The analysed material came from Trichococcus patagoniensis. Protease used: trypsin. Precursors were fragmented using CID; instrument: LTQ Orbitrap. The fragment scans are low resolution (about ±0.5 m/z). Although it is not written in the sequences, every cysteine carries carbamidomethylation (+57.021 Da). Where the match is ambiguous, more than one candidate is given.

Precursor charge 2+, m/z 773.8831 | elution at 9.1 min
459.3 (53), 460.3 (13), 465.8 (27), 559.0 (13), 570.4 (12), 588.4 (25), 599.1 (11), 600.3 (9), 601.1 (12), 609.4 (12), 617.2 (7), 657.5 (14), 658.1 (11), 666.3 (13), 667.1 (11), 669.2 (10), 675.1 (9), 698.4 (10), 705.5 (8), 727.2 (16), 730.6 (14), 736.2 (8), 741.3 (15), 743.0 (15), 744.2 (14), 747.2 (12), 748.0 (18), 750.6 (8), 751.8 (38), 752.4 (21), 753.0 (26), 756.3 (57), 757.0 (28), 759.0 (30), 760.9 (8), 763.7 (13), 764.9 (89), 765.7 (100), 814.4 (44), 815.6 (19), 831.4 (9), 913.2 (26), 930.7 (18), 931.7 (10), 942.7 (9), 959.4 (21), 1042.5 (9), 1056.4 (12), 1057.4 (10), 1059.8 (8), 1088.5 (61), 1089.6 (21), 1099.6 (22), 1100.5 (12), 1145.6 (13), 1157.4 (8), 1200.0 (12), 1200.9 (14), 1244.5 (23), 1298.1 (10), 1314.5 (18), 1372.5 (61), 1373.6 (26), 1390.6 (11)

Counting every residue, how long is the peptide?
Peptide length = 14 residues.

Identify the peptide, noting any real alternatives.
1. SQNTGEVSREGVQR (prob. 0.99)

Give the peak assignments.
459.3 (y4+), 460.3 (y4+ iso1), 465.8 (y8++), 559.0 (y10++), 588.4 (y5+), 599.1 (b6-H2O+), 609.4 (y11++), 617.2 (b6+), 666.3 (y12++), 698.4 (b7-H2O+), 764.9 (p-H2O++), 765.7 (p-NH3++), 814.4 (y7-NH3+), 815.6 (y7-NH3+ iso1), 831.4 (y7+), 959.4 (b9+), 1042.5 (y9-NH3+), 1059.8 (y9+), 1088.5 (b10+), 1089.6 (b10+ iso1), 1145.6 (b11+), 1244.5 (b12+), 1372.5 (b13+), 1373.6 (b13+ iso1)